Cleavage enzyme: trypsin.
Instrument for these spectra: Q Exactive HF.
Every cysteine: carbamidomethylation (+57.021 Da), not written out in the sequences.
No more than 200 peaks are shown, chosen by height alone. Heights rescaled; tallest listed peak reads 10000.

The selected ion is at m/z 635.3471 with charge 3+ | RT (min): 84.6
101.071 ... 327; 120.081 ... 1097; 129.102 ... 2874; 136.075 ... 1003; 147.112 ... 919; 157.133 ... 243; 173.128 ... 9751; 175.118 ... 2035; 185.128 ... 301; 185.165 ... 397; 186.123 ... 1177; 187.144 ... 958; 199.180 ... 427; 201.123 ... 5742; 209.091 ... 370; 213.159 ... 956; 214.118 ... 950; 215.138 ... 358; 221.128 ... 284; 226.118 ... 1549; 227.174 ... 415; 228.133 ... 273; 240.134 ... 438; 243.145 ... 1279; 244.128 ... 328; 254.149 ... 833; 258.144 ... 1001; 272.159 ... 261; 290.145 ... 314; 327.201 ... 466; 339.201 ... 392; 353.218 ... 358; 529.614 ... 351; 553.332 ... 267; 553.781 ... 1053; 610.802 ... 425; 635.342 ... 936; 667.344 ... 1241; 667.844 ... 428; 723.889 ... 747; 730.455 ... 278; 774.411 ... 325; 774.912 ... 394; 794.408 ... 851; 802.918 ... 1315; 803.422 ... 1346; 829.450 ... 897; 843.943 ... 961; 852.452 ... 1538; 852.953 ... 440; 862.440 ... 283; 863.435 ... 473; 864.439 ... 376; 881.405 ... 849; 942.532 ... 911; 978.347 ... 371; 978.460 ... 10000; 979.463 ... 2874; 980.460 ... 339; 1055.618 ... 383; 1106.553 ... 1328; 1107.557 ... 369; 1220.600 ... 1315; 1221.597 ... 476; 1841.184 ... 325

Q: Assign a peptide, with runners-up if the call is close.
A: TVVGTLLNKPGGYISNDR
Assignment confidence: near certain

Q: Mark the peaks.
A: imm Y at 136.075, a2 at 173.128, y1 at 175.118, int TL-CO at 187.144, int LL-CO at 199.180, b2 at 201.123, int TL at 215.138, int LL at 227.174, int LN at 228.133, int VGT-H2O at 240.134, int NK at 243.145, int GTL-H2O at 254.149, int VGT at 258.144, int GTL at 272.159, y2 at 290.145, b4-H2O at 339.201, b6-H2O at 553.332, y10++ at 553.781, y11++ at 610.802, precursor+++ at 635.342, y12++ at 667.344, y12++ M+1 at 667.844, y13++ at 723.889, y14++ at 774.411, y14++ M+1 at 774.912, y15-NH3++ at 794.408, y15++ at 802.918, y15++ M+1 at 803.422, y16-NH3++ at 843.943, y16++ at 852.452, y16++ M+1 at 852.953, y8 at 881.405, y9 at 978.460, y9 M+1 at 979.463, y9 M+2 at 980.460, y10 at 1106.553, y10 M+1 at 1107.557, y11 at 1220.600, y11 M+1 at 1221.597

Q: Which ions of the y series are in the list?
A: y1, y2, y8, y9, y10, y11, y12, y13, y14, y15 and y16.

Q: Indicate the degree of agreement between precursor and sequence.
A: From the calculated m/z, 635.3461, an error of +1.7 ppm follows.

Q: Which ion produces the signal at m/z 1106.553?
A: The m/z 1106.553 peak is y10, meaning the last 10 residues (KPGGYISNDR), charge 1+.